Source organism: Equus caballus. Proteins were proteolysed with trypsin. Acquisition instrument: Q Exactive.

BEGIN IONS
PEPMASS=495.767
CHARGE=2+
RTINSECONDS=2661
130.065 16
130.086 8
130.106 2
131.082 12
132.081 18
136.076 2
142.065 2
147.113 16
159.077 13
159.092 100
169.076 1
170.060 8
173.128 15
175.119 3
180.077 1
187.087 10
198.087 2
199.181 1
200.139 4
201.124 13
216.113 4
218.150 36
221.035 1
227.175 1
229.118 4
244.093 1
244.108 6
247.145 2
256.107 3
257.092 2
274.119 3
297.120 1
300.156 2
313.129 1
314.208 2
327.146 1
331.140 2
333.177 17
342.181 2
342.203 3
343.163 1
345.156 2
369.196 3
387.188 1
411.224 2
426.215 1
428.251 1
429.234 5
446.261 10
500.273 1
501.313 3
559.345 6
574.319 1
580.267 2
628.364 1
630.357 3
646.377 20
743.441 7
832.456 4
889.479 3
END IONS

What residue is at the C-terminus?
K, lysine.

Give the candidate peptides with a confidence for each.
TGWSLLDAK
Match confidence: 99%

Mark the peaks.
147.113 is y1 +K, 218.150 is y2 +A, 333.177 is y3 +D, 446.261 is y4 +L, 559.345 is y5 +L, 646.377 is y6 +S, 832.456 is y7 +W, 889.479 is y8 +G, 159.077 is b2 +TG, 345.156 is b3 +W, 130.086 is y1-NH3, 200.139 is y2-H2O, 201.124 is y2-NH3, 428.251 is y4-H2O, 429.234 is y4-NH3, 628.364 is y6-H2O, 327.146 is b3-H2O, 131.082 is a2, 199.181 is internal-LL-CO, 216.113 is internal-GW-CO, 227.175 is internal-LL, 229.118 is internal-LD, 244.108 is internal-GW, 256.107 is internal-WS-H2O, 274.119 is internal-WS, 300.156 is internal-LDA, 313.129 is internal-GWS-H2O, 314.208 is internal-SLL, 331.140 is internal-GWS, 342.203 is internal-LLD, 159.092 is immonium W

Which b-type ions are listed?
b2 and b3.

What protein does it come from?
CD5 molecule like (CD5L, A0A9L0TP99), residues 199 to 207.

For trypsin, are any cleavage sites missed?
The peptide contains none.